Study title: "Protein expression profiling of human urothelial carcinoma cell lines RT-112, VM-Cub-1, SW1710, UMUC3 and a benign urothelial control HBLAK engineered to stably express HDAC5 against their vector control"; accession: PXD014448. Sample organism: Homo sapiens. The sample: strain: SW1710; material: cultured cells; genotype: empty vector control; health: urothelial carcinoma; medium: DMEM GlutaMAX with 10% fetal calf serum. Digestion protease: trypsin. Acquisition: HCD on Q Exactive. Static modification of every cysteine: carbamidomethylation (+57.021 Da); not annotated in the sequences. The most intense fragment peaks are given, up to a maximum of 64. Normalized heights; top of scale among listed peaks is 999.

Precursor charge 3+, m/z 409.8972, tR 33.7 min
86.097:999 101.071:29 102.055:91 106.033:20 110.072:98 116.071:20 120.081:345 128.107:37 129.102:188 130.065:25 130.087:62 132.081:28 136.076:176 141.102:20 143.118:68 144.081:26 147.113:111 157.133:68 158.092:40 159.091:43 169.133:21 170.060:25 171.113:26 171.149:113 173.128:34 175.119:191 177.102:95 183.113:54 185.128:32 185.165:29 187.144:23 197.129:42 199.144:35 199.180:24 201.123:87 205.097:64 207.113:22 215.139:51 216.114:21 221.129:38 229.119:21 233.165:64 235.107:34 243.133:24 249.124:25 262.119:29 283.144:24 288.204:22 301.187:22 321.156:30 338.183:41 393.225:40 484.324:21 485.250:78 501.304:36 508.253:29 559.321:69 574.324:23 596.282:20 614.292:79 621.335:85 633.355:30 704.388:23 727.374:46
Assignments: y_1 +R at 175.119, y_2 +Y at 338.183, y_3 +F at 485.250, y_3^2 at 243.133, y_4 +E at 614.292, y_5 +L at 727.374, b_3 +KAT at 301.187, b_5 +SI at 501.304, y_1-NH3 at 158.092, y_2-NH3 at 321.156, y_4-H2O at 596.282, b_2-NH3 at 183.113, int SI-CO at 173.128, int SI at 201.123, imm(L/I) at 86.097, imm(E) at 102.055, imm(F) at 120.081, imm(Y) at 136.076
Match: KATSILEFYR
Posterior probability: 0.99
Mods: none
Molecular formula: C57H90N14O16
Calculated monoisotopic mass: 1226.6659 Da
Intensity explained: 54%
Bonds covered: 6 of 9
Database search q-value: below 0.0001
Taxon: Homo sapiens
Neutral mass: 1226.670 Da